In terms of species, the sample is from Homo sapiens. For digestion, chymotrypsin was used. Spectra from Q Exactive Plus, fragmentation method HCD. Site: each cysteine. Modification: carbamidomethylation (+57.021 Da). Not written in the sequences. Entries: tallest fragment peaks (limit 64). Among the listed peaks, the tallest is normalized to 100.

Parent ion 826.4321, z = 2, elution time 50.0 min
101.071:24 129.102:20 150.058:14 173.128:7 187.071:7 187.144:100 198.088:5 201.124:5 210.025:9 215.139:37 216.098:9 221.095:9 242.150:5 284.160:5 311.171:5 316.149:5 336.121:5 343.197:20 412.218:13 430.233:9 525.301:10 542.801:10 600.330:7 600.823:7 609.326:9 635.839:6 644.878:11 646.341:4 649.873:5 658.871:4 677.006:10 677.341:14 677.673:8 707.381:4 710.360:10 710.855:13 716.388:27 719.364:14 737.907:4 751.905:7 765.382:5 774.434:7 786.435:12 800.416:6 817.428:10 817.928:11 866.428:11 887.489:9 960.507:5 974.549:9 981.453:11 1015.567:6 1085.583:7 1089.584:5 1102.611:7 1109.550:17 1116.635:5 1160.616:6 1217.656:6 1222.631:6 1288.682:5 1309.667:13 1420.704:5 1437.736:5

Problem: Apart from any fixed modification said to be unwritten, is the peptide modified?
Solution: No reportable modification.

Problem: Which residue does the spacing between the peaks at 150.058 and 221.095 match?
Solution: A residue mass of 71.037, that of alanine (A), matches the observed gap of 71.037.

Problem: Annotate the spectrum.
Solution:
150.058 y1 +M
221.095 y2 +A
336.121 y3 +D
765.382 y7
866.428 y8 +T
981.453 y9 +D
1109.550 y10 +K
1222.631 y11 +L
1309.667 y12 +S
1437.736 y13 +Q
719.364 y13^2+
215.139 b2 +TI
343.197 b3 +Q
430.233 b4 +S
786.435 b7 +LKD
887.489 b8 +T
1015.567 b9 +K
1116.635 b10 +T
658.871 b12^2+ +TV
716.388 b13^2+ +D
751.905 b14^2+ +A
1420.704 y13-NH3
710.360 y13-H2O^2+
710.855 y13-NH3^2+
412.218 b4-H2O
525.301 b5-H2O
600.330 b11-H2O^2+
600.823 b11-NH3^2+
649.873 b12-H2O^2+
707.381 b13-H2O^2+
187.144 a2
817.428 parent-H2O^2+
817.928 parent-NH3^2+
173.128 int SL-CO
187.071 int DA
198.088 int QS-H2O
201.124 int SL
216.098 int QS
242.150 int IQ
316.149 int TVD
101.071 imm Q

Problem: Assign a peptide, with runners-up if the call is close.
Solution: TIQSLKDTKTTVDAM
Estimated probability: 0.99

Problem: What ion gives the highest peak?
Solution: m/z 187.144 is assigned as a2, that is, the first 2 residues (TI), charge 1+, minus CO.

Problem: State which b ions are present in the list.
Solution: b2, b3, b4, b7, b8, b9, b10, b12, b13 and b14.